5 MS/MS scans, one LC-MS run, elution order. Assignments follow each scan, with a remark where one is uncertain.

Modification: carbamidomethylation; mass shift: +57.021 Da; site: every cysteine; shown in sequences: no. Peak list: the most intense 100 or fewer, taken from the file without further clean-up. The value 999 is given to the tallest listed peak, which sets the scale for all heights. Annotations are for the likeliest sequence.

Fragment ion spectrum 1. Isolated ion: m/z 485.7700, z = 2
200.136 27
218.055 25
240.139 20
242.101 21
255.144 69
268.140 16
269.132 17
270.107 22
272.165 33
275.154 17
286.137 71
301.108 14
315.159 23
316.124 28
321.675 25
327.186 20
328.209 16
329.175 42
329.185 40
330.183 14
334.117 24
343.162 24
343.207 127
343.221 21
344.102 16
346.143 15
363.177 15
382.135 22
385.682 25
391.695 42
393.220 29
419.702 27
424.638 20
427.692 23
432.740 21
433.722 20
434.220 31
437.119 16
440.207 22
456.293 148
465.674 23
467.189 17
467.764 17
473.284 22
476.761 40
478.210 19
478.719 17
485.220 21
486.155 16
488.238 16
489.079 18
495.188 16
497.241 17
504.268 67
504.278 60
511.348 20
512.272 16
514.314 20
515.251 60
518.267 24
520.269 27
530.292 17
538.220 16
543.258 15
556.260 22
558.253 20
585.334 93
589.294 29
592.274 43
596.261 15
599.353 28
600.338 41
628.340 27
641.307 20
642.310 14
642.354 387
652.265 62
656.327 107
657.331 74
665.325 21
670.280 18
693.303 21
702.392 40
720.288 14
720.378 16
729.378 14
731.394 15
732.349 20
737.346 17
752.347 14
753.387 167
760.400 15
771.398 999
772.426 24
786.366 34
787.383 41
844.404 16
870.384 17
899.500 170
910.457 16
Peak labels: y7+ (771.398) | y6+ (642.354) | y8+ (899.500) | y7-H2O+ (753.387) | y4+ (456.293) | y3+ (343.207) | y5+ (585.334) | y2-NH3+ (255.144) | b5+ (515.251) | a6+ (600.338) | parent-H2O++ (476.761) | b3+ (329.185) | b2+ (200.136) | b6+ (628.340) | b5-H2O+ (497.241)
Candidates:
1. AKEGELAPR | 0.99

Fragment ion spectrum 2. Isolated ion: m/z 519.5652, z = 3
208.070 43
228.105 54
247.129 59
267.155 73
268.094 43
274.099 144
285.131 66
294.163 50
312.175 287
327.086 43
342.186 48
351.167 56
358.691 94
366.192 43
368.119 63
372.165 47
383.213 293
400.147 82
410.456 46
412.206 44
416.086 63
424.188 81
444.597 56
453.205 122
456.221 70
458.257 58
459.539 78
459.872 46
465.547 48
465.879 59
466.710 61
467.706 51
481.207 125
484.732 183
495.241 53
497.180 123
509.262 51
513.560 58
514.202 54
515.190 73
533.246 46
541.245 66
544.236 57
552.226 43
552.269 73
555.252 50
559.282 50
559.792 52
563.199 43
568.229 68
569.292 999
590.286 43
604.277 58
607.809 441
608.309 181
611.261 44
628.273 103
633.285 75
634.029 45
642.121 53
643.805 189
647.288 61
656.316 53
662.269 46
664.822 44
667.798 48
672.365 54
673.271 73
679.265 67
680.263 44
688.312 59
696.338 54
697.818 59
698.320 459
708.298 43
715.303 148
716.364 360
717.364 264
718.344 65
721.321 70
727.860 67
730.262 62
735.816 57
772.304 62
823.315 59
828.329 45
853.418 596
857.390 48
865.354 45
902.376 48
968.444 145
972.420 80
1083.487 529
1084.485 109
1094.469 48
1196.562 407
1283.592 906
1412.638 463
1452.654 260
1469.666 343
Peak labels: y4+ (569.292) | y10+ (1283.592) | y6+ (853.418) | y8+ (1083.487) | y11+ (1412.638) | y11-NH3++ (698.320) | y9+ (1196.562) | y5+ (716.364) | y12+ (1469.666) | y3+ (383.213) | y2+ (312.175) | y5+ isotope (717.364) | y12-NH3+ (1452.654) | y7++ (484.732) | y7+ (968.444) | b3+ (274.099) | int. LDDH (481.207) | y8+ isotope (1084.485) | y5++ (358.691) | y10-H2O++ (633.285) | int. DDHF (515.190) | y4-NH3+ (552.269) | int. DDH (368.119) | y11-H2O++ (697.818) | b8-H2O+ (823.315) | parent-H2O+++ (513.560) | y8-H2O++ (533.246) | y3-NH3+ (366.192)
Candidates:
1. SGESLDDHFWAHR | 0.99

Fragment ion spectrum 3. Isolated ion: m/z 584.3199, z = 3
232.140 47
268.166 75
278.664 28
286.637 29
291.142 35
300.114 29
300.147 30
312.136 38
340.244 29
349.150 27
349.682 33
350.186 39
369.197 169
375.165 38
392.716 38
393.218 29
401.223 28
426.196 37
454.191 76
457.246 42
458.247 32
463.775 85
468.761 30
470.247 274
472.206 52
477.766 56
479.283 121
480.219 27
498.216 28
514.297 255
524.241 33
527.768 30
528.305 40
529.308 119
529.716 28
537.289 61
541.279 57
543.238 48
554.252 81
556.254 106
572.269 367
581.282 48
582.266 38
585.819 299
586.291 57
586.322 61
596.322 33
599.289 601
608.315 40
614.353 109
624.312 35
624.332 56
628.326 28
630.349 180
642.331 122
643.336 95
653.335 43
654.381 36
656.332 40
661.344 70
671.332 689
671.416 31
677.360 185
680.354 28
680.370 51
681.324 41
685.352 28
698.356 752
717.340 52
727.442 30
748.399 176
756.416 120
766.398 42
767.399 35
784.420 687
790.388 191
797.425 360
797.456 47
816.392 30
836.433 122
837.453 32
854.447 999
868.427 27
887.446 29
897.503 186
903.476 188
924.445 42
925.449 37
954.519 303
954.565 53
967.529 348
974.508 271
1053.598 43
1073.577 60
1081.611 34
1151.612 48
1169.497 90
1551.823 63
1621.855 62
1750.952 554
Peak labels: y8+ (854.447) | y6+ (698.356) | b7+ (671.332) | b8+ (784.420) | y5+ (599.289) | parent+ (1750.952) | b6+ (572.269) | y7+ (797.425) | y9+ (967.529) | b10+ (954.519) | y4+ (470.247) | b9+ (897.503) | y3+ (369.197) | y8-H2O+ (836.433) | a7+ (643.336) | b6-H2O+ (554.252) | y15+ (1551.823) | b10++ (477.766) | y5-H2O+ (581.282) | y2+ (232.140) | b11+ (1053.598) | b5+ (457.246) | y6-NH3+ (681.324) | y5-NH3+ (582.266) | b8++ (392.716) | y5-H2O++ (291.142) | y6++ (349.682) | b10-H2O++ (468.761) | y5++ (300.147) | b6++ (286.637) | b8++ isotope (393.218) | y6-H2O+ (680.354)
Candidates:
1. KAEGADVLIGVVETHGR | 0.99

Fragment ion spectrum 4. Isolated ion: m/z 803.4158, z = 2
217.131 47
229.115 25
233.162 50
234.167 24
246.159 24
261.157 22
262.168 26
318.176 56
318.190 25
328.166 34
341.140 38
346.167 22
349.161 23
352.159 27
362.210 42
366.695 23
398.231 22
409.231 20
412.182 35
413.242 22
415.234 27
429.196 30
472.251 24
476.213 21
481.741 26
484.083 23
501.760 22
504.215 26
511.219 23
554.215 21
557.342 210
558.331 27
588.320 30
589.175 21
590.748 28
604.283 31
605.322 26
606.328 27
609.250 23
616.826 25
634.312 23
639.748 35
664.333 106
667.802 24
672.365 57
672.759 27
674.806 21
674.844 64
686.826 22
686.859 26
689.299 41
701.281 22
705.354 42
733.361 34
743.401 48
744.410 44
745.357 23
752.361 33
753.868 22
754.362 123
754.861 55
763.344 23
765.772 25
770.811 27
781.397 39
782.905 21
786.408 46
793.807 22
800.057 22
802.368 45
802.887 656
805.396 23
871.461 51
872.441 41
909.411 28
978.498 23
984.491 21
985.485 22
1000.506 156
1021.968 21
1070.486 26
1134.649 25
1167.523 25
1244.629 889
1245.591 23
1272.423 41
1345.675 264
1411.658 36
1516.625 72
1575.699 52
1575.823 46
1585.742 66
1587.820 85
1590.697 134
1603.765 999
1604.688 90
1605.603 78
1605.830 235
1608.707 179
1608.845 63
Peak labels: y11+ (1244.629) | y12+ (1345.675) | parent+ (1605.830) | y5+ (557.342) | y9+ (1000.506) | y12-H2O++ (664.333) | y6+ (672.365) | y8+ (871.461) | a2+ (233.162) | y7+ (743.401) | y7+ isotope (744.410) | b3+ (362.210) | int. QADP (412.182) | b5-H2O+ (588.320) | b5+ (606.328) | y2+ (246.159) | b2+ (261.157) | int. FEQA (476.213)
Candidates:
1. IFTPFEQADPTIAR | 0.99

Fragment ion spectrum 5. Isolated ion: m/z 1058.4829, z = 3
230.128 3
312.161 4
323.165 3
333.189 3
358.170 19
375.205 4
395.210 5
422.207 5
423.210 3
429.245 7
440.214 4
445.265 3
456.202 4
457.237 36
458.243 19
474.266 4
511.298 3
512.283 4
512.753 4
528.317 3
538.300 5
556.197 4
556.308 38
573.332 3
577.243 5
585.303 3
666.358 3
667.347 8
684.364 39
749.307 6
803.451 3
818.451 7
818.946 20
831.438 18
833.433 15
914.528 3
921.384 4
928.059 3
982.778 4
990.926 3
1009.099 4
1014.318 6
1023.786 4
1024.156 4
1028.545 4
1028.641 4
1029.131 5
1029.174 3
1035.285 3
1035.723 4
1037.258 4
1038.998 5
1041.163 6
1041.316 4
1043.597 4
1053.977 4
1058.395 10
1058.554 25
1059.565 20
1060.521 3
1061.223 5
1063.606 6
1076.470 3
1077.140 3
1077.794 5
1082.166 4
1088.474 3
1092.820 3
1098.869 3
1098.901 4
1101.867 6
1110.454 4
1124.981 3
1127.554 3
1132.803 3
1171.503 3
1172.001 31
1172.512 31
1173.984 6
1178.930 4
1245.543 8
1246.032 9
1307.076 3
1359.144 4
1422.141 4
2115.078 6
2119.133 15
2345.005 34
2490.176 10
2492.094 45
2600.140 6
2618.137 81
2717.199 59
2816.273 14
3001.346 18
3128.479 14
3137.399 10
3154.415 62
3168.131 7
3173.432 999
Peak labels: parent+ (3173.432) | y23+ (2618.137) | y24+ (2717.199) | b7+ (684.364) | b6+ (556.308) | b5+ (457.237) | y21++ isotope (1172.512) | y21++ (1172.001) | b5+ isotope (458.243) | b4+ (358.170) | b8+ (831.438) | y27+ (3001.346) | y25+ (2816.273) | y22++ (1245.543) | b7-NH3+ (667.347) | a5+ (429.245) | y23-H2O+ (2600.140) | y7+ (749.307) | b6-H2O+ (538.300) | int. VQF (375.205) | y16++ (921.384) | b5-NH3+ (440.214) | b7-H2O+ (666.358) | y3+ (333.189) | a6+ (528.317)
Candidates:
1. ATGQVVQFPGYLAVYEEGRDDEGDEDSAR | 0.60
2. something unlisted | 0.40

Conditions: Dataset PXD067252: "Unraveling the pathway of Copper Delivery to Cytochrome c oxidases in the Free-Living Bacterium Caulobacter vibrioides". This one is from Caulobacter vibrioides NA1000. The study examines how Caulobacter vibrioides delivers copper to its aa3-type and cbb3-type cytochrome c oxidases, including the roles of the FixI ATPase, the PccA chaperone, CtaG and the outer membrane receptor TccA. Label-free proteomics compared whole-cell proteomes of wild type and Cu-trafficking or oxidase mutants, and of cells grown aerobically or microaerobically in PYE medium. Experimental condition: strain: NA1000; material: whole cells. Protein cleavage by trypsin. Data were collected on timsTOF Pro.